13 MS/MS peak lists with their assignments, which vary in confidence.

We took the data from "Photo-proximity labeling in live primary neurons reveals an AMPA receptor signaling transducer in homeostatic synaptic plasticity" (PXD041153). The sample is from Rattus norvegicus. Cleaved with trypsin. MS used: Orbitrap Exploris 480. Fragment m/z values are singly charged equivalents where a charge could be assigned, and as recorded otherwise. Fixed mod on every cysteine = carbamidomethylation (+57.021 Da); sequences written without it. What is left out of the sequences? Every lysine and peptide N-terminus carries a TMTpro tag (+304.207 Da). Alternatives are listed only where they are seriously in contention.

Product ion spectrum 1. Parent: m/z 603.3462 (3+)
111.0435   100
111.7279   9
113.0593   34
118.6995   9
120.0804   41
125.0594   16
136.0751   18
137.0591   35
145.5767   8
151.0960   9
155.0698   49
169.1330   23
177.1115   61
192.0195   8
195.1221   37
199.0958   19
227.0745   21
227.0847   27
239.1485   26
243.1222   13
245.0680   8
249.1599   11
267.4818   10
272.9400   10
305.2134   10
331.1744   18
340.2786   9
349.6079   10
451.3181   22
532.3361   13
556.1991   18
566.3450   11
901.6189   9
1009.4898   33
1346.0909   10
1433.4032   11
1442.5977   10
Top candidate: not identified

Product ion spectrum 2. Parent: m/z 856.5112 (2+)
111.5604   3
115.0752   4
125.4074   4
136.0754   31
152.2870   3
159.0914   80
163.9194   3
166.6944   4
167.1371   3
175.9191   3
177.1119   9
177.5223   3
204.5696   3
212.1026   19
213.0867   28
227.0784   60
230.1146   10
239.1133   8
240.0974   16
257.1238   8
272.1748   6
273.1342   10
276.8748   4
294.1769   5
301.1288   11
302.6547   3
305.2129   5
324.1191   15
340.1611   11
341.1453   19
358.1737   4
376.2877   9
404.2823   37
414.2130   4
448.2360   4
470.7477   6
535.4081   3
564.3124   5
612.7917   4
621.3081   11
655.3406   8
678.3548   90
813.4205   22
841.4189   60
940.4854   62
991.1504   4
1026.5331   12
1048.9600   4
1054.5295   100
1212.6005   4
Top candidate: unidentified

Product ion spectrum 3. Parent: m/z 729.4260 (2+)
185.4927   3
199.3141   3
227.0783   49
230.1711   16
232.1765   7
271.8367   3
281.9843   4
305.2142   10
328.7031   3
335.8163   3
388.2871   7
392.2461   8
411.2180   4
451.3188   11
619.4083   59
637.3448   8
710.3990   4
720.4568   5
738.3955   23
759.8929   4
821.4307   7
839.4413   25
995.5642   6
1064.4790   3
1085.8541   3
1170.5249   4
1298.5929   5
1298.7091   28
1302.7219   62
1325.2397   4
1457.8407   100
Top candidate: SASSTTPAK
Posterior probability: 95%
Explained intensity: 55%; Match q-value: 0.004
Annotated peaks:
185.4927   3 ?
199.3141   3 ?
227.0783   49 ?
230.1711   16 ?
232.1765   7 ?
271.8367   3 ?
281.9843   4 ?
305.2142   10 whole tag
328.7031   3 ?
335.8163   3 ?
388.2871   7 ?
392.2461   8 b1
411.2180   4 ?
451.3188   11 y1
619.4083   59 y3
637.3448   8 b4
710.3990   4 a5
720.4568   5 y4
738.3955   23 b5
759.8929   4 ?
821.4307   7 b6-18
839.4413   25 b6
995.5642   6 y7
1064.4790   3 ?
1085.8541   3 ?
1170.5249   4 ?
1298.5929   5 ?
1298.7091   28 ?
1302.7219   62 ?
1325.2397   4 ?
1457.8407   100 p

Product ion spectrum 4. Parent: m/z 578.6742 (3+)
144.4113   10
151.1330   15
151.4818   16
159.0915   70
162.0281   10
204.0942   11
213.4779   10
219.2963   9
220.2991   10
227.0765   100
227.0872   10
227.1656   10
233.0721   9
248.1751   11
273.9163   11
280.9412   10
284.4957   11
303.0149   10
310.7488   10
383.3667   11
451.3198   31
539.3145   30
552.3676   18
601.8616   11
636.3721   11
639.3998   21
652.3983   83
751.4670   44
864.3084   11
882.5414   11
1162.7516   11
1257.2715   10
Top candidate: YALVWGTSTK
Posterior probability: 95%
Explained intensity: 45%; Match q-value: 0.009
Annotated peaks:
144.4113   10 ?
151.1330   15 ?
151.4818   16 ?
159.0915   70 immonium W
162.0281   10 ?
204.0942   11 ?
213.4779   10 ?
219.2963   9 ?
220.2991   10 ?
227.0765   100 ?
227.0872   10 ?
227.1656   10 ?
233.0721   9 ?
248.1751   11 ?
273.9163   11 ?
280.9412   10 ?
284.4957   11 ?
303.0149   10 ?
310.7488   10 ?
383.3667   11 ?
451.3198   31 y1
539.3145   30 b2
552.3676   18 y2
601.8616   11 ?
636.3721   11 ?
639.3998   21 y3
652.3983   83 b3
751.4670   44 b4
864.3084   11 ?
882.5414   11 ?
1162.7516   11 ?
1257.2715   10 ?

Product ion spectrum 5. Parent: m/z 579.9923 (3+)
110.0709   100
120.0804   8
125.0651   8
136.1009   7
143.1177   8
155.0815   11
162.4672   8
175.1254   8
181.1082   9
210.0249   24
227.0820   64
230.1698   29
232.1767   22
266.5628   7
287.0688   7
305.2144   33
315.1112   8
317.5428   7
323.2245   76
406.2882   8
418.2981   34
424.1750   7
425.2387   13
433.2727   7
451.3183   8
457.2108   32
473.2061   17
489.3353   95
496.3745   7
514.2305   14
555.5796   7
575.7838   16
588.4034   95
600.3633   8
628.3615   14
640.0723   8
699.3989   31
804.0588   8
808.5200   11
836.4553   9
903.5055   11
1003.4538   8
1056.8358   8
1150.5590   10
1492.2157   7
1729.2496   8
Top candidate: unassigned

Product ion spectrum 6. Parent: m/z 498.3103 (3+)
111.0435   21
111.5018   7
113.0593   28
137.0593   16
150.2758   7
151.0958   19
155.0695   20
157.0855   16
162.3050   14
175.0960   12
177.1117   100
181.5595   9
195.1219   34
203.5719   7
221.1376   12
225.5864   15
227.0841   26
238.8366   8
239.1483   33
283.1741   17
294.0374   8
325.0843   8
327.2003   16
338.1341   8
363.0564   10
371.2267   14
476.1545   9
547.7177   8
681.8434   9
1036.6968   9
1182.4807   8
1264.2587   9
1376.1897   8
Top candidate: none found

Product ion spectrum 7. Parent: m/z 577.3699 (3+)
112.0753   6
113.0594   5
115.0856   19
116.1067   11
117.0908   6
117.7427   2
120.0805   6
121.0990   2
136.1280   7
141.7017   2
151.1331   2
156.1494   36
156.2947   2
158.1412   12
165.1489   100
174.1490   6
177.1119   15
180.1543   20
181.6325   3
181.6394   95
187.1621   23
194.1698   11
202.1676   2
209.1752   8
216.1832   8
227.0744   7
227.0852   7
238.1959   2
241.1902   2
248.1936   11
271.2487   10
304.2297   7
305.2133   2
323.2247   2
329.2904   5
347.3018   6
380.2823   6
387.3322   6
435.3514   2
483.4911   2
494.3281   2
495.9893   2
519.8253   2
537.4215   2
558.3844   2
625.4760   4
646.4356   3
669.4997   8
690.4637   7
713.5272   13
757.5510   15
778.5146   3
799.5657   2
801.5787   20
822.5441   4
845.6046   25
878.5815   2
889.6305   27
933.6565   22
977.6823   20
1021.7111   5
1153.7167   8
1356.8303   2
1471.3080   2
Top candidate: unassigned

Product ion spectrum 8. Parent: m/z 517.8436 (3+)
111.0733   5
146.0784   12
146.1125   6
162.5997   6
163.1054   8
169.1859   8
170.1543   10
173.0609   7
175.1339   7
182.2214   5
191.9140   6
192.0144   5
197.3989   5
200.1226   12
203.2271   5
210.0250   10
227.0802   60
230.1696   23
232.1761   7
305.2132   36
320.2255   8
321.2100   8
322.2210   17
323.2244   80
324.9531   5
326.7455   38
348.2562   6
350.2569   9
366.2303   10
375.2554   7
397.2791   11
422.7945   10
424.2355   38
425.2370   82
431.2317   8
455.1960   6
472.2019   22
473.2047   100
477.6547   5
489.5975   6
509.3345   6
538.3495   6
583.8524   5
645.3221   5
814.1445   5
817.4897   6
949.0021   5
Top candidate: no reliable match

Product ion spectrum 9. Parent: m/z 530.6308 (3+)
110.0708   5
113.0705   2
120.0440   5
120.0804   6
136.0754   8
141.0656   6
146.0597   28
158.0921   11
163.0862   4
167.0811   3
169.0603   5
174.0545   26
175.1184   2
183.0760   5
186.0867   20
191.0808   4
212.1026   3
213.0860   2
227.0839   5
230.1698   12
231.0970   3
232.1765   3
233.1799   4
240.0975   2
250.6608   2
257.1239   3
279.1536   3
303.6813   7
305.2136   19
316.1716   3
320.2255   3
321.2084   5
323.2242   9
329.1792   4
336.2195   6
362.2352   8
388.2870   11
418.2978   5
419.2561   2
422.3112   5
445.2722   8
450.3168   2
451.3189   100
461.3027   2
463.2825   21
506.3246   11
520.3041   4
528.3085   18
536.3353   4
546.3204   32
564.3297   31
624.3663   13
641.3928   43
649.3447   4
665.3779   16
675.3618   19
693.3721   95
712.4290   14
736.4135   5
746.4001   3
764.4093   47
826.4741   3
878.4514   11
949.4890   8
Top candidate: none found

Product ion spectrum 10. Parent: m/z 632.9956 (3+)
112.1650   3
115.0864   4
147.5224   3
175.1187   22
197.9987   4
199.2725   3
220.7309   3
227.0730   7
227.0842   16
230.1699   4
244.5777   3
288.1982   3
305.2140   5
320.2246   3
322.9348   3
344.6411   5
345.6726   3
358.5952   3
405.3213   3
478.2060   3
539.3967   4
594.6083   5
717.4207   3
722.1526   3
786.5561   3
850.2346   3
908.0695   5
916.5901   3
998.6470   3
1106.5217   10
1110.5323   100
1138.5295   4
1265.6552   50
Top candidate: no peptide assigned

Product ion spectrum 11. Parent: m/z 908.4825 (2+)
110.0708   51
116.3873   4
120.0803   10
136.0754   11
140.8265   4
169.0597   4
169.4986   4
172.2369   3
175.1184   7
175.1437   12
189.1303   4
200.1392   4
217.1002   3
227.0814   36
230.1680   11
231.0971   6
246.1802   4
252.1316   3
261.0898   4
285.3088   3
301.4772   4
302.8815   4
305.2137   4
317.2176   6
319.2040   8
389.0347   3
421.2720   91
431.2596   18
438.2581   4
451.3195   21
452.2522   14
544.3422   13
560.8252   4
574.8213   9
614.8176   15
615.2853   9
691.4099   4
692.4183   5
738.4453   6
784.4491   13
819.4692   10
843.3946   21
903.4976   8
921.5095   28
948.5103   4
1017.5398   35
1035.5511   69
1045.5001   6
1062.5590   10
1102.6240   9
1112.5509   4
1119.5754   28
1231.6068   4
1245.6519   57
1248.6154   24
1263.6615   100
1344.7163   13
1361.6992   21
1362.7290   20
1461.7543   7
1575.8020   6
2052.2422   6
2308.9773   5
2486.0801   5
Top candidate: M[Oxidation]LESNHM[Oxidation]SVK
Posterior probability: 45%
Annotated peaks:
110.0708   51 immonium H
116.3873   4 ?
120.0803   10 ?
136.0754   11 ?
140.8265   4 ?
169.0597   4 ?
169.4986   4 ?
172.2369   3 ?
175.1184   7 ?
175.1437   12 ?
189.1303   4 ?
200.1392   4 ?
217.1002   3 ?
227.0814   36 ?
230.1680   11 ?
231.0971   6 ?
246.1802   4 ?
252.1316   3 ?
261.0898   4 ?
285.3088   3 ?
301.4772   4 ?
302.8815   4 ?
305.2137   4 whole tag
317.2176   6 ?
319.2040   8 ?
389.0347   3 ?
421.2720   91 ?
431.2596   18 ?
438.2581   4 ?
451.3195   21 y1
452.2522   14 b1
544.3422   13 ?
560.8252   4 ?
574.8213   9 ?
614.8176   15 ?
615.2853   9 ?
691.4099   4 ?
692.4183   5 ?
738.4453   6 ?
784.4491   13 y4
819.4692   10 ?
843.3946   21 ?
903.4976   8 y5-18
921.5095   28 y5
948.5103   4 ?
1017.5398   35 y6-18
1035.5511   69 y6
1045.5001   6 ?
1062.5590   10 ?
1102.6240   9 ?
1112.5509   4 ?
1119.5754   28 ?
1231.6068   4 ?
1245.6519   57 ?
1248.6154   24 ?
1263.6615   100 ?
1344.7163   13 ?
1361.6992   21 ?
1362.7290   20 ?
1461.7543   7 ?
1575.8020   6 ?
2052.2422   6 ?
2308.9773   5 ?
2486.0801   5 ?

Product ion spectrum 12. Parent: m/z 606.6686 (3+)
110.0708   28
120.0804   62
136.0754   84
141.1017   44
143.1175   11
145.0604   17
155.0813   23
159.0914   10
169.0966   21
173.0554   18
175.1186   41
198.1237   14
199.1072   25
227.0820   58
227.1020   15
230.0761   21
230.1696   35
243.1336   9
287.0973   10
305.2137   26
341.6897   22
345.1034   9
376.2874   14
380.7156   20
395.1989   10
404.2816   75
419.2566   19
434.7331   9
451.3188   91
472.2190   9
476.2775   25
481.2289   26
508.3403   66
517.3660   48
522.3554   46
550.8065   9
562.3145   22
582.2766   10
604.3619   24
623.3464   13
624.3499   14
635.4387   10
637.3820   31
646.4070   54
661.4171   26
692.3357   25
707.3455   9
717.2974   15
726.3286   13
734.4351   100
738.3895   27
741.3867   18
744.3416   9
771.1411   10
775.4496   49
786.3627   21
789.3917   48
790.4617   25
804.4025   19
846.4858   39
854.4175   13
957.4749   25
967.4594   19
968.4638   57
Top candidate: no peptide assigned

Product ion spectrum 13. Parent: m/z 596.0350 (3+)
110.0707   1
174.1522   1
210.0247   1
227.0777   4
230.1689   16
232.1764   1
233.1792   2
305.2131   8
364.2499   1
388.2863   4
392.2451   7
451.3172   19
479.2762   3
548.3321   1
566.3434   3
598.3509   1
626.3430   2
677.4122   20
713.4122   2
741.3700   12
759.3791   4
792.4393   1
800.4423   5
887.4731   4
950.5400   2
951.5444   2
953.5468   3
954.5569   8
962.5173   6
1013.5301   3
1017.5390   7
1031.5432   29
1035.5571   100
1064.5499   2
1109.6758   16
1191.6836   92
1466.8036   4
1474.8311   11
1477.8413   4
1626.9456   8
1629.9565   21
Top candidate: SGLKDPEK
Posterior probability: 75%
Annotated peaks:
110.0707   1 ?
174.1522   1 ?
210.0247   1 ?
227.0777   4 ?
230.1689   16 ?
232.1764   1 ?
233.1792   2 ?
305.2131   8 whole tag
364.2499   1 a1
388.2863   4 ?
392.2451   7 b1
451.3172   19 y1
479.2762   3 ?
548.3321   1 ?
566.3434   3 ?
598.3509   1 ?
626.3430   2 ?
677.4122   20 y3
713.4122   2 ?
741.3700   12 ?
759.3791   4 ?
792.4393   1 y4
800.4423   5 ?
887.4731   4 ?
950.5400   2 ?
951.5444   2 ?
953.5468   3 ?
954.5569   8 ?
962.5173   6 ?
1013.5301   3 ?
1017.5390   7 ?
1031.5432   29 ?
1035.5571   100 ?
1064.5499   2 ?
1109.6758   16 b5
1191.6836   92 ?
1466.8036   4 ?
1474.8311   11 ?
1477.8413   4 ?
1626.9456   8 ?
1629.9565   21 ?